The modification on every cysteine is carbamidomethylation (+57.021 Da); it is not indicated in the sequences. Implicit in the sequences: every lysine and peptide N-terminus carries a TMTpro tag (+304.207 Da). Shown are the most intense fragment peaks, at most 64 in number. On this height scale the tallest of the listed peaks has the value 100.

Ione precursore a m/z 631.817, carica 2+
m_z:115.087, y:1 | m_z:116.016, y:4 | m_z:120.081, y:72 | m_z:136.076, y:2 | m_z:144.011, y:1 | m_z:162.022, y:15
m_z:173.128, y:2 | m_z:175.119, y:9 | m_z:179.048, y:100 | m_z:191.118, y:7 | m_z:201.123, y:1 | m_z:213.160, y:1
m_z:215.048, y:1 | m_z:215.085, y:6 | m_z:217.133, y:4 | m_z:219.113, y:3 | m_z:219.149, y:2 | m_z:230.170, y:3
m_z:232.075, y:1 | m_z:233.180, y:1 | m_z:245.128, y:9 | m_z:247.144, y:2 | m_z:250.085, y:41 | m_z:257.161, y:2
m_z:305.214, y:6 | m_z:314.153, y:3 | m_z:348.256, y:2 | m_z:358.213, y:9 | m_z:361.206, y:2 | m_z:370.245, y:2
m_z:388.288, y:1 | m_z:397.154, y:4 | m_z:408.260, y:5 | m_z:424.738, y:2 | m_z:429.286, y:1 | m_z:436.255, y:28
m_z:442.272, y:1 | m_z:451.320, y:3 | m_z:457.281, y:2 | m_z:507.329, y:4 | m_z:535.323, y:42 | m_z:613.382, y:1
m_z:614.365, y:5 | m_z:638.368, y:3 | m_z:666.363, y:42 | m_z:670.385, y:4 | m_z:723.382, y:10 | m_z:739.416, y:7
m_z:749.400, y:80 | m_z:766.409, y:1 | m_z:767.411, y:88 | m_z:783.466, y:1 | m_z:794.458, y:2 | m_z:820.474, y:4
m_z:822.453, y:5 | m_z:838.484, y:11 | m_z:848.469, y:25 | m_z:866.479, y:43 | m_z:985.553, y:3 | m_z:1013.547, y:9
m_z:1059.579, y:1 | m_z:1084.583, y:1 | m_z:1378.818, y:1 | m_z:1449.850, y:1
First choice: MVMTVFAC [99%]
Modified residues: only the fixed ones; Molecular formula: C49[13C]7H92N10[15N]2O14S3; Matched intensity: 84%; Specificity: one end was not made by the enzyme; Order not fixed by the main ion series: none
Fragment matches:
- imm(F), 120.081
- internal-TV-CO, 173.128
- y1, 179.048
- internal-FA-CO, 191.118
- internal-TV, 201.123
- internal-FA, 219.113
- internal-VF-CO, 219.149
- y2-H2O, 232.075
- internal-VF, 247.144
- y2, 250.085
- tag ion, 305.214
- y3, 397.154
- a1, 408.260
- b1, 436.255
- a2, 507.329
- b2, 535.323
- a3, 638.368
- b3, 666.363
- a4, 739.416
- b4-H2O, 749.400
- b4, 767.411
- a5, 838.484
- b5-H2O, 848.469
- b5, 866.479
- a6, 985.553
- b6, 1013.547
- b7, 1084.583

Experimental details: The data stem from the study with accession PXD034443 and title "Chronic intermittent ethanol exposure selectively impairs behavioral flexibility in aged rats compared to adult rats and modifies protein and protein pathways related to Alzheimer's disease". Species: Rattus norvegicus. Sample details: material: hippocampus; time: young adult (8 weeks old at start); tmt mix: ethanol gavage and water gavage rats; fraction: 17. Digested with trypsin. Acquired on Q Exactive HF.